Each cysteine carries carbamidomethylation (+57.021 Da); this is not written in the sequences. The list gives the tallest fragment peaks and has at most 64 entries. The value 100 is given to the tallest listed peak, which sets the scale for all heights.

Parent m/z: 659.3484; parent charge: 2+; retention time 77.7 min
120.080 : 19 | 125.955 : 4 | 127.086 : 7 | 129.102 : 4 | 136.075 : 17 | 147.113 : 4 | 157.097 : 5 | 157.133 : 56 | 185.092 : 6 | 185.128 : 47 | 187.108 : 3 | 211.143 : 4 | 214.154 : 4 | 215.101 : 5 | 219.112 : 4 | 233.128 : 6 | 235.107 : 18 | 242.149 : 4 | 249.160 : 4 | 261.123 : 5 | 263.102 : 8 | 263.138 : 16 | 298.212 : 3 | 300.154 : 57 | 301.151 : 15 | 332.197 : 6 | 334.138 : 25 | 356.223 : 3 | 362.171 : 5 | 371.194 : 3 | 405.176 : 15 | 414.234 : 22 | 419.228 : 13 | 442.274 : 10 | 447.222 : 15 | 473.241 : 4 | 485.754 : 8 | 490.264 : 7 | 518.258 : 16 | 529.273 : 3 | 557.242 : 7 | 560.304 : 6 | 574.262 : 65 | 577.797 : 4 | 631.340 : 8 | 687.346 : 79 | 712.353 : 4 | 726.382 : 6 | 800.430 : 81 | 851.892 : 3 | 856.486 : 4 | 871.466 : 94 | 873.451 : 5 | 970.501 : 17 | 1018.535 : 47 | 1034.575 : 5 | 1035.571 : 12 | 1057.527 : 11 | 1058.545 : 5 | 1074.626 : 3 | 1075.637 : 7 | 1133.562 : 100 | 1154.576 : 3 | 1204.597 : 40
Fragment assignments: 120.080 = Imm-F, 129.102 = y1-H2O+, 147.113 = y1+, 157.133 = a2+, 185.128 = b2+, 187.108 = y2-NH3+, 219.112 = FA internal, 235.107 = DF-CO internal, 263.102 = DF internal, 298.212 = ALL internal, 300.154 = b3+, 301.151 = y3+, 332.197 = FAL internal, 334.138 = ADF internal, 405.176 = ADFA internal, 414.234 = y4+, 419.228 = a4+, 447.222 = b4+, 490.264 = a5+, 518.258 = b5+, 557.242 = y5-NH3+, 574.262 = y5+, 631.340 = b6+, 687.346 = y6+, 800.430 = y7+, 871.466 = y8+, 1018.535 = y9+, 1133.562 = y10+, 1204.597 = y11+
Suggested sequence: LADFALLCLD[Dehydrated]GK
Reliability: 90%
Modified residues: dehydration on D10
Error: +1.8 ppm
Intensity explained: 80%
Bond coverage: 10 of 11
Protein's organism: Homo sapiens
Measured neutral mass: 1316.682 Da
Stretches of unproven order: D10-G11

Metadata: Organism: Homo sapiens. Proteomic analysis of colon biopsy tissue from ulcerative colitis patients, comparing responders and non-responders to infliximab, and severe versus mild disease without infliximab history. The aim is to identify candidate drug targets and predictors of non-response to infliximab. Biopsy ground in liquid nitrogen, TCA/acetone precipitation, urea solubilisation, reduction/alkylation, trypsin digestion; EASY-nLC 1200 nanoflow LC, Orbitrap Exploris 480, label-free. Conditions of this sample: material: colon biopsy tissue; clinical group: severe ulcerative colitis; treatment: none (no infliximab history). The enzyme used for digestion was trypsin. Acquisition: HCD on Orbitrap Exploris 480.